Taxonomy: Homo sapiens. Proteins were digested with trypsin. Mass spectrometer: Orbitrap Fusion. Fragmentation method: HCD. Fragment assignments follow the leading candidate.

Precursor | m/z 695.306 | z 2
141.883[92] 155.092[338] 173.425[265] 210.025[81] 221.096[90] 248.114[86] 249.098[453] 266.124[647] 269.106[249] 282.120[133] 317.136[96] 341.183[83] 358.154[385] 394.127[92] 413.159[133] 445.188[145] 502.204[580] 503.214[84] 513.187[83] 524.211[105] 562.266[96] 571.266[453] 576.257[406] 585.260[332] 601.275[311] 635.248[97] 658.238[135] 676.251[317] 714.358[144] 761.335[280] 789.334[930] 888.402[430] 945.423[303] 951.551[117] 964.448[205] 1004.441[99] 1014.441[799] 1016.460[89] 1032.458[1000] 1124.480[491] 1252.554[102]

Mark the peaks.
  221.096 y2
  358.154 y3
  445.188 y4
  502.204 y5
  601.275 y6
  714.358 y7
  964.448 y9
  1124.480 y10
  1252.554 y11
  266.124 b2
  513.187 b4
  676.251 b5
  789.334 b6
  888.402 b7
  945.423 b8
  1032.458 b9
  585.260 b10^2
  248.114 b2-18
  249.098 b2-17
  658.238 b5-18
  1014.441 b9-18
  576.257 b10-18^2
  761.335 a6
  269.106 internal HM
  282.120 internal GSH
  413.159 internal GSHM

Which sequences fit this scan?
HQC(cam)SYLVGSHMA
Chance of being right: 99%
Alternatives: n/a